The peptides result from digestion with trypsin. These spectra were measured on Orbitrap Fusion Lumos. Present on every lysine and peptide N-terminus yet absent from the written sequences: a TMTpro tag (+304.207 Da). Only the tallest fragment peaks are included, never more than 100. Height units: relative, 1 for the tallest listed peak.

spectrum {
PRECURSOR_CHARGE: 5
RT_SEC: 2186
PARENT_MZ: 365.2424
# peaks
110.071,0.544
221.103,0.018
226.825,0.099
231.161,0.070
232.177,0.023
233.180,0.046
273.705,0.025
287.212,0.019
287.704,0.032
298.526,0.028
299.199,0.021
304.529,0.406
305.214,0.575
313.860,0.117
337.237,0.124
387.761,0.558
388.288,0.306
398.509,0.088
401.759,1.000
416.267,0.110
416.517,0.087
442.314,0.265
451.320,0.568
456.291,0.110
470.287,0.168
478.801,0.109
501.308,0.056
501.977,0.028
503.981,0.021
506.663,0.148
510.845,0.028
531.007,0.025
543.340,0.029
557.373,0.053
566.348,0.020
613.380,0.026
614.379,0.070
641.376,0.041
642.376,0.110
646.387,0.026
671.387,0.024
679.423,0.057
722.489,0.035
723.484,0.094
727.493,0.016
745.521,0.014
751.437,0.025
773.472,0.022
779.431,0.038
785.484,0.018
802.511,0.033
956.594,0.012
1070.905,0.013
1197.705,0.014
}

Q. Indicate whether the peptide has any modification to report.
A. No, nothing to report.

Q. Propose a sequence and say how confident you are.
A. RLVEHKK
Estimated confidence: confident

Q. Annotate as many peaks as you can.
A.
imm(H)	110.071
b1 2+	231.161
b2 2+	287.704
tag ion	305.214
b5 3+	313.860
b3 2+	337.237
b4 2+	401.759
y2 2+	442.314
y1	451.320
b5 2+	470.287
y3 2+	510.845
b2-NH3	557.373
b4-NH3	785.484
b4	802.511